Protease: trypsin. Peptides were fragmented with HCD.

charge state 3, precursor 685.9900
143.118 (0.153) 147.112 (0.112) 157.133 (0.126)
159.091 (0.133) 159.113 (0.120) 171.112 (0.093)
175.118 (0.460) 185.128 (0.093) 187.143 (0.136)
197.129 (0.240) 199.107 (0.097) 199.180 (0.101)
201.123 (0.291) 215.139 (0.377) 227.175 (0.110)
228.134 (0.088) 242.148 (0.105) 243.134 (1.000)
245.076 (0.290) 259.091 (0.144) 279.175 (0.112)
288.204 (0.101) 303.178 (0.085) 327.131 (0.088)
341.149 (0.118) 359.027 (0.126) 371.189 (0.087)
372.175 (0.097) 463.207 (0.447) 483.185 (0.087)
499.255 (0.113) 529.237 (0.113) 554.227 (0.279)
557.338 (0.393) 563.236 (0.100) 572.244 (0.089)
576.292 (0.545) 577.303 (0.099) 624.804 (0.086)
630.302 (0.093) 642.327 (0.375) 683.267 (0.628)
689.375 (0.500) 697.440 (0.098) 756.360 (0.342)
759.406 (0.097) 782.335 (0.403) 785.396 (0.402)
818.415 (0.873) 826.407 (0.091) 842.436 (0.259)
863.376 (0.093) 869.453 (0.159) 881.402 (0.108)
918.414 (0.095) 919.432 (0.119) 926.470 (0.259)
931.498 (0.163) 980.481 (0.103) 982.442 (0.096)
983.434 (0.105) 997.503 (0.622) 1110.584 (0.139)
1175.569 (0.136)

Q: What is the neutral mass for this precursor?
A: 2054.948 Da, calculated as (m/z − 1.00728) × 3.

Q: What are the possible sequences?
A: [+42.0106]-YYGGAEVVDEIELLC[+57.0215]QR - 90%

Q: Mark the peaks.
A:
818.42 → y6
683.27 → b6
576.29 → y4
689.38 → y5
175.12 → y1
463.21 → y3
782.34 → b7
554.23 → b5
931.50 → y7
1175.57 → y9
341.15 → a2
881.40 → b8
372.18 → internal EIE
483.19 → b4
303.18 → y2